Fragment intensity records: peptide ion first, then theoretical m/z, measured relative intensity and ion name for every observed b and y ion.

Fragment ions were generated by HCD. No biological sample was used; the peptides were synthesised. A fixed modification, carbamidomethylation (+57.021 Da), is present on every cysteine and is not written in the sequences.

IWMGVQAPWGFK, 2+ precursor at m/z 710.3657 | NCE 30
1120.561|100 "y10"
300.171|83 "b2"
989.520|79 "y9"
634.335|55 "y5"
833.430|29 "y7"
705.372|27 "y6"
932.499|11 "y8"
488.233|9 "b4"
351.203|7 "y3"
1306.640|5 "y11"
587.301|4 "b5"
147.113|3 "y1"
294.181|3 "y2"
431.211|3 "b3"
537.282|3 "y4"
560.784|3 "y10²⁺"
653.824|3 "y11²⁺"
786.397|2 "b7"

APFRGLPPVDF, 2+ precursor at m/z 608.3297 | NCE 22
642.372|100 "b6"
574.287|87 "y5"
525.790|69 "b10²⁺"
935.546|42 "b9"
281.113|39 "y2"
468.277|30 "b9²⁺"
418.742|26 "b8²⁺"
1050.573|14 "b10"
166.086|13 "y1"
370.216|12 "b7²⁺"
477.234|9 "y4"
739.425|9 "b7"
572.811|5 "y10²⁺"
1047.562|2 "y9"
169.097|1 "b2"
472.267|1 "b4"

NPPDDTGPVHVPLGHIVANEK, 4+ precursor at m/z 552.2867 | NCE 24
665.681|100 "y19³⁺"
539.306|21 "y10²⁺"
212.103|14 "b2"
633.330|13 "y18³⁺"
556.646|10 "y16³⁺"
560.304|7 "y5"
588.840|5 "y11²⁺"
594.988|5 "y17³⁺"
438.582|4 "y12³⁺"
522.963|4 "y15³⁺"
657.370|3 "y12²⁺"
673.388|3 "y6"
698.032|3 "y20³⁺"
1077.605|3 "y10"
461.235|2 "y4"
503.956|2 "y14³⁺"
511.920|2 "b15³⁺"
515.733|2 "b10²⁺"
565.267|2 "b11²⁺"
405.727|1 "y7²⁺"
539.210|1 "b5"
755.430|1 "y14²⁺"
783.941|1 "y15²⁺"
949.492|1 "y18²⁺"

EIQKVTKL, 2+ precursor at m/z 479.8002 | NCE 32
716.466|100 "y6"
260.197|76 "y2"
588.408|76 "y5"
361.245|65 "y3"
132.102|64 "y1"
414.253|63 "b7²⁺"
460.313|46 "y4"
243.134|39 "b2"
415.279|36 "y7²⁺"
598.356|32 "b5"
827.499|25 "b7"
358.737|19 "y6²⁺"
371.193|17 "b3"

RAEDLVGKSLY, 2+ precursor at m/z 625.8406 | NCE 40
472.215|100 "b4"
585.299|68 "b5"
684.367|63 "b6"
741.389|58 "b7"
478.762|56 "b9²⁺"
182.081|38 "y1"
869.484|32 "b8"
295.165|12 "y2"
535.304|11 "b10²⁺"
357.188|9 "b3"
567.314|4 "y5"
956.516|4 "b9"
510.292|3 "y4"
228.146|2 "b2"
894.493|2 "y8"
435.246|1 "b8²⁺"

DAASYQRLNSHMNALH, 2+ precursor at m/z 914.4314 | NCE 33
156.077|100 "y1"
744.836|59 "b13²⁺"
780.355|43 "b14²⁺"
622.294|22 "b11²⁺"
269.161|21 "y2"
687.815|14 "b12²⁺"
1106.522|13 "b10"
836.897|11 "b15²⁺"
905.448|9 "b8"
1019.490|9 "b9"
187.071|8 "b2"
1243.581|8 "b11"
258.108|6 "b3"
585.281|6 "y5"
1672.786|6 "b15"
454.241|5 "y4"
722.340|5 "y6"
792.363|5 "b7"
856.918|5 "y15²⁺"
1559.702|5 "b14"
340.198|4 "y3"
345.140|4 "b4"
1374.622|4 "b12"
1488.665|4 "b13"
742.365|3 "y12²⁺"